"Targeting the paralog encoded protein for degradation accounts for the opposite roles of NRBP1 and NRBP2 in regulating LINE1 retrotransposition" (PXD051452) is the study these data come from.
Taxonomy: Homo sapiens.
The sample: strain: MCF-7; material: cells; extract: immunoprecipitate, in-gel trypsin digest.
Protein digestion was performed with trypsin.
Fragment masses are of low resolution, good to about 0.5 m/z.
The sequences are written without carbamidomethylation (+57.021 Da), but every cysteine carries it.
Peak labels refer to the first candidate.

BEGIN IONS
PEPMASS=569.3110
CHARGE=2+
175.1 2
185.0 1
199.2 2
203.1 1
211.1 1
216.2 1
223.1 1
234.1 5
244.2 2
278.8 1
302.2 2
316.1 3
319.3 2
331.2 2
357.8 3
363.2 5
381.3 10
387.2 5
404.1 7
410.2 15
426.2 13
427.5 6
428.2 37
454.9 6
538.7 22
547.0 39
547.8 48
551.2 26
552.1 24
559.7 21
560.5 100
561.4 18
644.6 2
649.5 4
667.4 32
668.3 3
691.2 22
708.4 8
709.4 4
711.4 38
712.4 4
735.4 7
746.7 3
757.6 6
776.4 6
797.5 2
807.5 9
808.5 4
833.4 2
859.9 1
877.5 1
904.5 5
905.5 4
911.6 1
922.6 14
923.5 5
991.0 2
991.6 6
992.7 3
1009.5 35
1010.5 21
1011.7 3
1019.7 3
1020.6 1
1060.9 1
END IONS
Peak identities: 234.1 is y2, 381.3 is y3, 708.4 is y6, 807.5 is y7, 922.6 is y8, 1009.5 is y9, 331.2 is b3, 644.6 is b6, 757.6 is b7, 363.2 is y3-18, 560.5 is p-18^2, 709.4 is y6 M+1, 808.5 is y7 M+1, 923.5 is y8 M+1, 1010.5 is y9 M+1
Suggested sequence: KSDVE[Methyl]AIFSK
Match confidence: 0.75
Observed mass: 1136.607 Da